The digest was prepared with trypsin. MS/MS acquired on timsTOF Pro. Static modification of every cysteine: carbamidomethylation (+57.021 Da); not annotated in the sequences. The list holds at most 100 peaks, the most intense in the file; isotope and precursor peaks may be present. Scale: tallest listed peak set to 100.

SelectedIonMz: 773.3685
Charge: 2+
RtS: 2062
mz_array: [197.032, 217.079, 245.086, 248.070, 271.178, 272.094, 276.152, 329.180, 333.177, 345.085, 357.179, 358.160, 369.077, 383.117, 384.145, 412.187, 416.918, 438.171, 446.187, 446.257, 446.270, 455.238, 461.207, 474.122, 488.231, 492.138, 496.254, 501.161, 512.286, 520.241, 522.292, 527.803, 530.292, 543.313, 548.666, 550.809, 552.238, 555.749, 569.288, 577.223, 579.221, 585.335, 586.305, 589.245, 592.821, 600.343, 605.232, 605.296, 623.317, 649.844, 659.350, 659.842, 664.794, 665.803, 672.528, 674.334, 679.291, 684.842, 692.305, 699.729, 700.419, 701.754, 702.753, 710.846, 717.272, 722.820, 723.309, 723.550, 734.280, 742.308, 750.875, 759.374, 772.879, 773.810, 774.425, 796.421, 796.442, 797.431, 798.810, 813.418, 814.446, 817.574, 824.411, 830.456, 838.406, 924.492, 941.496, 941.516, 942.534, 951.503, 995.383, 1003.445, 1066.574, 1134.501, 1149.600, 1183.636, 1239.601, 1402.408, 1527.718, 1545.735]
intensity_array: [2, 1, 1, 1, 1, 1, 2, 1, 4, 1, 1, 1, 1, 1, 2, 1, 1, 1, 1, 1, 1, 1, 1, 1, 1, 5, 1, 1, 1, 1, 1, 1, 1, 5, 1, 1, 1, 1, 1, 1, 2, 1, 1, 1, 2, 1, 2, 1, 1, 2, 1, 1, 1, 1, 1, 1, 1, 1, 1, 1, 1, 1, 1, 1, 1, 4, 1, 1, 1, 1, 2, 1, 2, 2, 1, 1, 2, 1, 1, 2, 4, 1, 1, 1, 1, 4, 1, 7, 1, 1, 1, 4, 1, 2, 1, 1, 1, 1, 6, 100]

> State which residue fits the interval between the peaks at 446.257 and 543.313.
It works out to 97.056, which fits proline (P) (residue mass 97.053).

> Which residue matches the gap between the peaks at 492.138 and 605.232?
Peak-to-peak difference 113.094; matches leucine or isoleucine (L/I), residue mass 113.084.

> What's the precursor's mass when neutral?
1544.722 Da [(m/z − 1.00728) × 2].

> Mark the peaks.
ion	m/z
y2	276.152
y3	333.177
y4	446.257
y5	543.313
y8	941.516
y9^2	527.803
y10	1183.636
y11^2	649.844
b2	248.070
b4	492.138
b5	605.232
b8	1003.445
y7-NH3	796.421
y8-NH3	924.492
b3-H2O	345.085
b4-H2O	474.122
prec	1545.735
y7-NH3 isotope	797.431

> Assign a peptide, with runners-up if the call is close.
SCDEIQNRPLGEK, probability 99%

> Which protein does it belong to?
Uncharacterized protein C2H8.04 (SPCC2H8.04, Q9Y7R1), residues 27 to 39.

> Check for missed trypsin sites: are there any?
The peptide contains none.

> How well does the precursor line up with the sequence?
The m/z calculates to 773.3699, so the error is -1.8 ppm.

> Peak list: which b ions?
b2, b4, b5 and b8.